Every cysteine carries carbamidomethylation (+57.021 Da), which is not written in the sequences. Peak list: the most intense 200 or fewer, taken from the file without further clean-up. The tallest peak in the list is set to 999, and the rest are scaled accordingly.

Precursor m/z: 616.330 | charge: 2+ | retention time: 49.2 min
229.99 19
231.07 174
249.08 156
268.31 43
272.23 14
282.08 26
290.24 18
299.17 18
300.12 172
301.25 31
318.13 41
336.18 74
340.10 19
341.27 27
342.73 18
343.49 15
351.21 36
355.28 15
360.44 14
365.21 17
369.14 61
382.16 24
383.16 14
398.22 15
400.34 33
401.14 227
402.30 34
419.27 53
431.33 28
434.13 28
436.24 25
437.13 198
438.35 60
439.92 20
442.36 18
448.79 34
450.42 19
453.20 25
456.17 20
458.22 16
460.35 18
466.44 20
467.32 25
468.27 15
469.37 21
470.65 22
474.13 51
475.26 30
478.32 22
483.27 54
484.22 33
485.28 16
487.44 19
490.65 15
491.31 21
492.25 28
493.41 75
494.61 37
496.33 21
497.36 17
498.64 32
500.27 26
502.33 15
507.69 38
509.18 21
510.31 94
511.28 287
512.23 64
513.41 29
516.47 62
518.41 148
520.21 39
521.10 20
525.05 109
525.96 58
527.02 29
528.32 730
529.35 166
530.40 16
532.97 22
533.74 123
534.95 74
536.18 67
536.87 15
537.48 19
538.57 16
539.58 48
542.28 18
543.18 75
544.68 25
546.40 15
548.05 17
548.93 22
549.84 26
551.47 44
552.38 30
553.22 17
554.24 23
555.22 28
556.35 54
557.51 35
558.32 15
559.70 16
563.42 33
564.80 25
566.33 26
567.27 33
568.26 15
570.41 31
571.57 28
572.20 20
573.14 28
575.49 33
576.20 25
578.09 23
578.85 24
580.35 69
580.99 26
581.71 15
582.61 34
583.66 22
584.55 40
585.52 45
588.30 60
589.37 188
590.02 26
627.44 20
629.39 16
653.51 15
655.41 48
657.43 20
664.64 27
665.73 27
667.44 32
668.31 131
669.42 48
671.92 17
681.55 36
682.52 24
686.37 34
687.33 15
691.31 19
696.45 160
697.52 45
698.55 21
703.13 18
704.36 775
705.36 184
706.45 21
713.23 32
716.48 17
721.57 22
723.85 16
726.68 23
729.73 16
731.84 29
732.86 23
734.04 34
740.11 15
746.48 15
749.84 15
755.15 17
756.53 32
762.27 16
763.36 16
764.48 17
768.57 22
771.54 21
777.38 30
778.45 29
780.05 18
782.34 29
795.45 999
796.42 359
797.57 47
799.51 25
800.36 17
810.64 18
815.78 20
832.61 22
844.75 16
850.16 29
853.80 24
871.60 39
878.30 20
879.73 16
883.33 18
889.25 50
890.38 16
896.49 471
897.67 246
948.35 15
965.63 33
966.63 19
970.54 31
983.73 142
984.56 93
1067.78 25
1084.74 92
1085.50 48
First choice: KTLGQPAVTSTE
Assignment confidence: 99%
Elemental formula: C52H90N14O20
Intensity explained: 49%
Cleavages seen: 7 of 11
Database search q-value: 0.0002
Source protein: Probable methionine--tRNA ligase, cytoplasmic (rar1, Q9UUF2)
Location: 178-189
Order not fixed by the main ion series: K1-G4, P6-A7
Fragment annotation:
m/z 249.08: y2
m/z 336.18: y3
m/z 437.13: y4
m/z 704.36: y7
m/z 400.34: b4
m/z 528.32: b5
m/z 696.45: b7
m/z 795.45: b8
m/z 896.49: b9
m/z 1084.74: b11
m/z 231.07: y2-H2O
m/z 589.37: y6-H2O
m/z 686.37: y7-H2O
m/z 510.31: b5-H2O
m/z 511.28: b5-NH3
m/z 512.23: b5-NH3 13C
m/z 529.35: b5 13C
m/z 687.33: y7-H2O 13C
m/z 697.52: b7 13C
m/z 705.36: y7 13C
m/z 796.42: b8 13C
m/z 897.67: b9 13C

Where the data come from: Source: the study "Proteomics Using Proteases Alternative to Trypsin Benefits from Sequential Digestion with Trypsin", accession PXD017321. The origin of the sample is Schizosaccharomyces pombe OY26. The sample: strain: oy26; material: whole cell lysate; extract: in-gel digest with GluC. The enzyme used for digestion was Glu-C. MS/MS on LTQ Orbitrap Elite, fragmentation by CID. Fragment tolerance: 0.5 m/z.